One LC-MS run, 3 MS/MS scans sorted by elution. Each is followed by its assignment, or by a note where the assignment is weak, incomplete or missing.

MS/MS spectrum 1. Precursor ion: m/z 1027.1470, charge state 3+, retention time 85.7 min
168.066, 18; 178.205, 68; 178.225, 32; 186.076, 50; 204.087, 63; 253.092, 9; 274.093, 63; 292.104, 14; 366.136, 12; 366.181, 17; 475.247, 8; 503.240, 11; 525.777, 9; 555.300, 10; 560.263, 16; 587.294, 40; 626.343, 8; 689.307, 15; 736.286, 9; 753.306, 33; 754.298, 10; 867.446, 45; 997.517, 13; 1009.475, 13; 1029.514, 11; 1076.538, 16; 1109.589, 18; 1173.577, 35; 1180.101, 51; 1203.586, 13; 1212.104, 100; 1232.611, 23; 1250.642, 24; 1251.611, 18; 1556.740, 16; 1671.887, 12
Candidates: unassigned

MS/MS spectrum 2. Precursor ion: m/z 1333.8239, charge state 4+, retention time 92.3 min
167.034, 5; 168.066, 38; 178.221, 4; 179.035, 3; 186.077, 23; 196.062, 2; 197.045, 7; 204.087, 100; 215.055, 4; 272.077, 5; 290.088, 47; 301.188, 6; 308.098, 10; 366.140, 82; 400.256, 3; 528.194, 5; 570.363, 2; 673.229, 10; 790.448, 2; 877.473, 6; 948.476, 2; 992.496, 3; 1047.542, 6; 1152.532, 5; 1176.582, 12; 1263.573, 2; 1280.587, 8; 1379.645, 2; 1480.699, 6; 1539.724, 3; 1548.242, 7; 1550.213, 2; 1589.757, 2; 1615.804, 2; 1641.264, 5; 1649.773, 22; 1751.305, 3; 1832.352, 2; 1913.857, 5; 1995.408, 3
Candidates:
1) LSVDKNQYVEPEN(HexNAc4Hex5NeuGc2)VTVQC(cam)DSGYGIVGPK [90%]
Identified fragments:
y3: 301.188
y4: 400.256
y6: 570.363
y8: 790.448
y9: 877.473
y10: 992.496
y11: 1152.532
y12: 1280.587
y13: 1379.645
y14: 1480.699
b8: 948.476
b9: 1047.542
b10: 1176.582
b14: 1615.804
b22++: 1263.573
HexNAc-2H2O oxonium: 168.066
HexNAc-H2O oxonium: 186.077
HexNAc oxonium: 204.087
NeuGc-H2O oxonium: 290.088
NeuGc oxonium: 308.098
HexHexNAc oxonium: 366.140
Hex2HexNAc oxonium: 528.194
Y0++: 1548.242
Y1++: 1649.773
Y2++: 1751.305
Y3++: 1832.352

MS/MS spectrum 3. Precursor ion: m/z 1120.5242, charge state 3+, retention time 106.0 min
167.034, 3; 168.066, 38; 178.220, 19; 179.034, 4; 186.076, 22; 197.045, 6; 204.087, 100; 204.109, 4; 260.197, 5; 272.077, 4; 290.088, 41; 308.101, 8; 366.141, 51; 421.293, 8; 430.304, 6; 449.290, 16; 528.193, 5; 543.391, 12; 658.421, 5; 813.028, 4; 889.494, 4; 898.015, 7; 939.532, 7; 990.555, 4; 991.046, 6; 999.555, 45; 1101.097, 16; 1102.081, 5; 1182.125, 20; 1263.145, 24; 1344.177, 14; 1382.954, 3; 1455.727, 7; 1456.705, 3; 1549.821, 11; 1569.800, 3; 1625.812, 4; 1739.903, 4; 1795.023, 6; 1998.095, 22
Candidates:
1) VVLHPN(HexNAc3Hex4NeuGc1)YSQVDIGLIK [90%]
Identified fragments:
y2: 260.197
y4: 430.304
y5: 543.391
y6: 658.421
b4: 449.290
a4: 421.293
HexNAc-2H2O oxonium: 168.066
HexNAc-H2O oxonium: 186.076
HexNAc oxonium: 204.087
NeuGc-H2O oxonium: 290.088
NeuGc oxonium: 308.101
HexHexNAc oxonium: 366.141
Hex2HexNAc oxonium: 528.193
Y0++: 898.015
Y1++: 999.555
Y2++: 1101.097
Y3++: 1182.125
Y4++: 1263.145
Y5++: 1344.177
Y0: 1795.023
Y1: 1998.095

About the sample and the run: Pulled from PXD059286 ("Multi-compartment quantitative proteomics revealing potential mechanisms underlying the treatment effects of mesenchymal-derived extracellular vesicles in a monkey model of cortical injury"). This sample is of Macaca mulatta origin. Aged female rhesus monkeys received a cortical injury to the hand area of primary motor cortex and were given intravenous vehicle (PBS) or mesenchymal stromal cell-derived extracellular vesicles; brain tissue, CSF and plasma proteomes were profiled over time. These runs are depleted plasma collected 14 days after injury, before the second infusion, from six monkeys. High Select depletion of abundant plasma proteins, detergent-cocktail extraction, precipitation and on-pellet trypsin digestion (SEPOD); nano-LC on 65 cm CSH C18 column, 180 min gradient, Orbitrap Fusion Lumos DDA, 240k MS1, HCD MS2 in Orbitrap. Sample conditions: material: depleted plasma; health: cortical injury of primary motor cortex; time: 14 days after injury (before second infusion). Digestion enzyme: trypsin. Fragmentation: HCD; instrument: Orbitrap Fusion Lumos.